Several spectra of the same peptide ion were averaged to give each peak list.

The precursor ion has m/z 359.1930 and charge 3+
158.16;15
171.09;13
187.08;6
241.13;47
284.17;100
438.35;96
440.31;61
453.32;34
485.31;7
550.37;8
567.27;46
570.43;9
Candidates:
  ALRPADNYR, probability 0.90
Mods: none; Calculated monoisotopic mass: 1074.5570 Da; Matched intensity: 63%
Explained peaks:
158.16  y1-NH3
171.09  b3++
284.17  y4++
438.35  b4
550.37  y4-NH3
567.27  y4

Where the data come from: This one is from Plasmodium falciparum. The technique used to fragment the peptides was CID. Low-resolution MS/MS; allow 0.5 m/z on fragment masses.